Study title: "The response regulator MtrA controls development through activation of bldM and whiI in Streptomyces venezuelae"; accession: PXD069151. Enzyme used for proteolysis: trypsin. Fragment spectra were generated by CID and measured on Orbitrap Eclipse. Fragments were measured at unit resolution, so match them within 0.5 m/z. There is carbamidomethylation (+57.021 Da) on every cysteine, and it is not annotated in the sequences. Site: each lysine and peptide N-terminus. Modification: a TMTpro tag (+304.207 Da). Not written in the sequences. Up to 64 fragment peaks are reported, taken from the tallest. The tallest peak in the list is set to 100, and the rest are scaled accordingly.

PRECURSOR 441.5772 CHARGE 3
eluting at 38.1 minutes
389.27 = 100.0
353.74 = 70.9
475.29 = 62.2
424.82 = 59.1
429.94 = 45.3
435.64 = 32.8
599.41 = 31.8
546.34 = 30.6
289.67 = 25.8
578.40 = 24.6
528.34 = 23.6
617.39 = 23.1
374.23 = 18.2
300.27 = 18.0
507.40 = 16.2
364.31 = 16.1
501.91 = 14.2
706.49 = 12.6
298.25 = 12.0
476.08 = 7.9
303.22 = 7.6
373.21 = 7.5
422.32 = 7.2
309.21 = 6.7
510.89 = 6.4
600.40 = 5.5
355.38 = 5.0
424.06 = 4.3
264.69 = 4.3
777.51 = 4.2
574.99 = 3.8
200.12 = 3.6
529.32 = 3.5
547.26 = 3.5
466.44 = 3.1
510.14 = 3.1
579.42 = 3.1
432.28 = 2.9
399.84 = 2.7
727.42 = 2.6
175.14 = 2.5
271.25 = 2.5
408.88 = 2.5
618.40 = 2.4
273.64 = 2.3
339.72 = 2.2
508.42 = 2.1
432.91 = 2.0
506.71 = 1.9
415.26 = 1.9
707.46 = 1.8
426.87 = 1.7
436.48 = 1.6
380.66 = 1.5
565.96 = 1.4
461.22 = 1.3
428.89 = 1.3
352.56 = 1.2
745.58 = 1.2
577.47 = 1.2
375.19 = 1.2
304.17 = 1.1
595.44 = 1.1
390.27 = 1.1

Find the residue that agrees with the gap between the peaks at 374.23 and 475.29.
Between the peaks lies a gap of 101.06, matching threonine (T), for which the residue mass is 101.05.

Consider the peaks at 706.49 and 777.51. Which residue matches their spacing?
The interval measures 71.02 and matches alanine (A), residue mass 71.04.

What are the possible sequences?
MAAQAATAQR, 0.99

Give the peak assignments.
- 175.14: y1+
- 273.64: y5++
- 289.67: b3++
- 300.27: y6-H2O++
- 303.22: y2+
- 309.21: y6++
- 353.74: b4++
- 364.31: y7-H2O++
- 373.21: y7++
- 374.23: y3+
- 375.19: y3+ isotope
- 389.27: b5++
- 408.88: y8++
- 424.82: b6++
- 435.64: prec-H2O+++
- 475.29: y4+
- 501.91: b8-H2O++
- 507.40: b2+
- 508.42: b2+ isotope
- 510.89: b8++
- 528.34: y5-H2O+
- 546.34: y5+
- 547.26: y5+ isotope
- 574.99: b9++
- 578.40: b3+
- 579.42: b3+ isotope
- 617.39: y6+
- 618.40: y6+ isotope
- 706.49: b4+
- 707.46: b4+ isotope
- 727.42: y7-H2O+
- 777.51: b5+

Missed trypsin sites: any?
No missed sites.

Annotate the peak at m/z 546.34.
At m/z 546.34: y5+, corresponding to the last 5 residues (ATAQR), charge 1+.

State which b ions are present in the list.
b2, b3, b4, b5, b6, b8 and b9.